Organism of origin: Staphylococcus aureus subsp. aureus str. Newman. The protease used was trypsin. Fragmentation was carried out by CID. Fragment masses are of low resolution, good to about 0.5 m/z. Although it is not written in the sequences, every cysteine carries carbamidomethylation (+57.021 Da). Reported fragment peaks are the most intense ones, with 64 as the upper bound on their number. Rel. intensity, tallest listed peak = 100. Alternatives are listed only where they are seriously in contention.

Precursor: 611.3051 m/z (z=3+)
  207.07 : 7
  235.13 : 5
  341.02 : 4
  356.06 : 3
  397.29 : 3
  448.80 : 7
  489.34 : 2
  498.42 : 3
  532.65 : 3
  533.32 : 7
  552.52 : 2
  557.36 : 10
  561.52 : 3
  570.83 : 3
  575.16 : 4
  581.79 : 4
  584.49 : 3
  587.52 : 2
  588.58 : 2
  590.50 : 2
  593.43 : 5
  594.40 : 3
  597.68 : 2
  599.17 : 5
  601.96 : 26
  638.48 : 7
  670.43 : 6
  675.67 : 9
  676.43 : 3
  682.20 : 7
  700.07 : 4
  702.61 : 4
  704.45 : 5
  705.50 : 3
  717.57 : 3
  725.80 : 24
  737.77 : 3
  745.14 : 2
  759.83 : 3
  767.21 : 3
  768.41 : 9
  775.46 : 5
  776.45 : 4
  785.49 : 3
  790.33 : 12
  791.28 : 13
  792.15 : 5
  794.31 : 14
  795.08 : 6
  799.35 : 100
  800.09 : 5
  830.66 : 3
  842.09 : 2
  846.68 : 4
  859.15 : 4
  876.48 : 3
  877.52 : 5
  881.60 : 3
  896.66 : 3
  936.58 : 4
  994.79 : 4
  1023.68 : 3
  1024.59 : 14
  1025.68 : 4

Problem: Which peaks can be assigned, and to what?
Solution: 235.13 b2; 397.29 y3; 448.80 y7^2+; 557.36 y4; 570.83 y9^2+; 581.79 b10^2+; 670.43 y5; 725.80 y12^2+; 790.33 y13-H2O^2+; 799.35 y6 or y13^2+; 936.58 b8

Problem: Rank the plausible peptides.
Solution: SFFSSK[Label:13C(6)15N(2)]EDPELCVLR[Label:13C(6)15N(4)] [99%]

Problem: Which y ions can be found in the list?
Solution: y3, y4, y5, y7, y9 and y12.

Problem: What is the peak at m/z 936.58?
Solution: The ion observed at m/z 936.58 is b8. It represents the first 8 residues (SFFSSKED), charge 1+.

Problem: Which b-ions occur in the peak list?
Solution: b2, b8 and b10.

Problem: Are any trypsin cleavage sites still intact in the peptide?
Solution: The peptide contains none.